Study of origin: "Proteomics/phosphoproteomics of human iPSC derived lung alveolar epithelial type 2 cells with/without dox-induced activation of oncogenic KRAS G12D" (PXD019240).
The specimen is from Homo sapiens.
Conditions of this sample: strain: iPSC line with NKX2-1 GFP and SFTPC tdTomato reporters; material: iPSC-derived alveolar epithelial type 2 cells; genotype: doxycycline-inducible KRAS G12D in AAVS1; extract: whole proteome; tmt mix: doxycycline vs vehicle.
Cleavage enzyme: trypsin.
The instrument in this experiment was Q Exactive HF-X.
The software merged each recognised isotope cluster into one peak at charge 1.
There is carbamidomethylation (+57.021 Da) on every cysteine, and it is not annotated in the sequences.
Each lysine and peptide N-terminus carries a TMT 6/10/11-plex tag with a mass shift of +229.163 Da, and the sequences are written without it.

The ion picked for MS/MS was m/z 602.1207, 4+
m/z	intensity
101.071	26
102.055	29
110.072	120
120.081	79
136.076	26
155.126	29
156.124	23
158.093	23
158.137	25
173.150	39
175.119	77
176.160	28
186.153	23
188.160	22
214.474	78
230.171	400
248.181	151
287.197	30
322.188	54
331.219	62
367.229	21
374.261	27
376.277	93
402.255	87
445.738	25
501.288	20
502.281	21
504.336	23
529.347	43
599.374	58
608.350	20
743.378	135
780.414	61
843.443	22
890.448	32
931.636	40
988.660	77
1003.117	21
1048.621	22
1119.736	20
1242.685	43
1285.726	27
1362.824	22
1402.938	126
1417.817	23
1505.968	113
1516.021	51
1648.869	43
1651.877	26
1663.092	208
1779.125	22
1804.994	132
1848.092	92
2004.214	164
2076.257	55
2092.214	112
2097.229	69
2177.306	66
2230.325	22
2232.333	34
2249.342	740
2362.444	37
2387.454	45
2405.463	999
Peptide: TAPEDFLGKGPTKK (very strong)
Chemical formula: C99[13C]16H189N21[15N]4O29
Calculated mass: 2404.4501 Da
Error: +1.5 ppm
Explained intensity: 48%
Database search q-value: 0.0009
Organism: Homo sapiens
Observed mass: 2404.454 Da
Stretches of unproven order: P3-D5, G8-K9, P11-K13
Explained peaks:
  376.277 y1
  931.636 y4
  988.660 y5
  1402.938 y7
  1516.021 y8
  1663.092 y9
  2004.214 y12
  331.219 b1
  402.255 b2
  743.378 b5
  890.448 b6
  1417.817 b9
  374.261 a2
  2405.463 precursor
  102.055 E immonium
  120.081 F immonium
  230.171 intact tag